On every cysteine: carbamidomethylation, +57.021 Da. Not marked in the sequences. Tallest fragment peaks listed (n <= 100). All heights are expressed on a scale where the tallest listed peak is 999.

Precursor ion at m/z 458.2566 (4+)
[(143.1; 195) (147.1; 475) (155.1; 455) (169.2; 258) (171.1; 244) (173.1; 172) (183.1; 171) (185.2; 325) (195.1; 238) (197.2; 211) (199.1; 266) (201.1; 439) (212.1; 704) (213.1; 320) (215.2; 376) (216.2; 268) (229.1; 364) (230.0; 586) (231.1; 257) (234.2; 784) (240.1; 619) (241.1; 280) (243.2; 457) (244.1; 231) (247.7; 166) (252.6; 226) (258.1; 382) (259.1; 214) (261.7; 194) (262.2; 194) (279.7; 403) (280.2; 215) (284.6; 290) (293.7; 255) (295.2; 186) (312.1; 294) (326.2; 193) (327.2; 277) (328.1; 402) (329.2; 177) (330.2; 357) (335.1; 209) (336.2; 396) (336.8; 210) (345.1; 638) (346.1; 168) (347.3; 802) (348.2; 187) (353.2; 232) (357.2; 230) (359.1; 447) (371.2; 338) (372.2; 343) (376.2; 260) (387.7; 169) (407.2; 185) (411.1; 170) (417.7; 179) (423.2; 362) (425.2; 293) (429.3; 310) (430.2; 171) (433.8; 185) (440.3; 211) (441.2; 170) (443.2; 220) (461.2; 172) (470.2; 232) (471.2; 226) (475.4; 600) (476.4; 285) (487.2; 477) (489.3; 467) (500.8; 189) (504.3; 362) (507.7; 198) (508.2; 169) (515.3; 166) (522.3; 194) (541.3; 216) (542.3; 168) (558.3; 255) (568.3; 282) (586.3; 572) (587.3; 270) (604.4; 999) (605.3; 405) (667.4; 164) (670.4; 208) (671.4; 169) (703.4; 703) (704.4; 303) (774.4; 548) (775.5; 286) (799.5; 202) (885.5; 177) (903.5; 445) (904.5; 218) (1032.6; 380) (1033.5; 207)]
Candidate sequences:
1. VPGGM[Oxidation]KVIEEAVEKLSK, fair
2. VP[Oxidation]GGMKVIEEAVEKLSK, speculative
Neutral mass: 1828.997 Da
Peak annotations (first sequence):
m/z 604.4: y5
m/z 347.3: y3
m/z 234.2: y2
m/z 703.4: y6
m/z 345.1: y9^3
m/z 475.4: y4
m/z 586.3: b6
m/z 774.4: y7
m/z 147.1: y1
m/z 903.5: y8
m/z 605.3: y5 isotope
m/z 1032.6: y9
m/z 704.4: y6 isotope
m/z 775.5: y7 isotope
m/z 568.3: b6-18
m/z 587.3: b6 isotope
m/z 169.2: a2
m/z 904.5: y8 isotope
m/z 197.2: b2
m/z 1033.5: y9 isotope
m/z 667.4: b7-18

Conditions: Taxonomy: Chlamydomonas reinhardtii. Experimental condition: material: cells; genotype: expressing Venus-3xFLAG-tagged chloroplast protein; treatment: anti-FLAG affinity purification; medium: TP medium, air bubbling, 150 umol photons m-2 s-1 light; extract: FLAG pull-down eluate, in-gel tryptic digest. Cleavage enzyme: trypsin. MS/MS acquired on Orbitrap Fusion Lumos. Fragment m/z values are accurate only to about 0.5.